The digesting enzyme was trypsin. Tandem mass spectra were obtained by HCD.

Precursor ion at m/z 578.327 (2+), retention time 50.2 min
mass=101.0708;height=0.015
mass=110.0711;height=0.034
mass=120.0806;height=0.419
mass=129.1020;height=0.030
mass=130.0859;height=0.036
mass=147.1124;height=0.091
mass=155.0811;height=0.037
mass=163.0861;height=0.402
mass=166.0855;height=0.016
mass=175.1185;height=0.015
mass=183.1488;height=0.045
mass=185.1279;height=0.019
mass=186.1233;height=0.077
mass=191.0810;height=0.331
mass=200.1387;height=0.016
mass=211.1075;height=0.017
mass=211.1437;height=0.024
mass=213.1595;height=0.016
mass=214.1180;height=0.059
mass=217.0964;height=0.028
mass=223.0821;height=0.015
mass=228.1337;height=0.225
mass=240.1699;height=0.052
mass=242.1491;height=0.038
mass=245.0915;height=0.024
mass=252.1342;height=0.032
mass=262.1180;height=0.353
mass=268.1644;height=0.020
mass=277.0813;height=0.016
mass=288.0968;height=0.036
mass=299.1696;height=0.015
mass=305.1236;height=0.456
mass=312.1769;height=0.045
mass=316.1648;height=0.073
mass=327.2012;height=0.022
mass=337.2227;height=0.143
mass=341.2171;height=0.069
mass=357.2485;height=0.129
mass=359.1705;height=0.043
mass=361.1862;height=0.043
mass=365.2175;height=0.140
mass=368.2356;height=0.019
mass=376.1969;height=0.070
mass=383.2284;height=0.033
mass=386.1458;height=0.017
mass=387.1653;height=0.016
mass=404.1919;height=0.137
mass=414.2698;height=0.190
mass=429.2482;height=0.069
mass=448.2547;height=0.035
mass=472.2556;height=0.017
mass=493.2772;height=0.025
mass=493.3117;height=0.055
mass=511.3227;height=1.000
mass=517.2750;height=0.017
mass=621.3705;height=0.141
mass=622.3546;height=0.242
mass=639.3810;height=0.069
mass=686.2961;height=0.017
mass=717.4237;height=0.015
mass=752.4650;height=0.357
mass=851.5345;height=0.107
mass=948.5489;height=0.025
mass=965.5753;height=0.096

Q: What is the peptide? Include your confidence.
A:
* [Carbamyl]-FNVIQPGPIK - high

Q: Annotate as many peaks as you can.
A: 101.0708 -> imm. Q; 120.0806 -> imm. F; 129.1020 -> y1-H2O+; 130.0859 -> y1-NH3+; 147.1124 -> y1+; 155.0811 -> int. PG; 163.0861 -> a1+; 183.1488 -> int. PI-CO; 186.1233 -> int. NV-CO; 191.0810 -> b1+; 211.1437 -> int. PI; 213.1595 -> int. VI; 214.1180 -> int. NV; 242.1491 -> int. IQ; 252.1342 -> int. PGP; 268.1644 -> int. GPI; 288.0968 -> b2-NH3+; 305.1236 -> b2+; 327.2012 -> int. NVI; 341.2171 -> int. VIQ; 357.2485 -> y3+; 365.2175 -> int. PGPI; 376.1969 -> a3+; 387.1653 -> b3-NH3+; 404.1919 -> b3+; 414.2698 -> y4+; 511.3227 -> y5+; 517.2750 -> b4+; 622.3546 -> y6-NH3+; 639.3810 -> y6+; 752.4650 -> y7+; 851.5345 -> y8+; 948.5489 -> y9-NH3+; 965.5753 -> y9+

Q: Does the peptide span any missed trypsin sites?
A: The peptide contains none.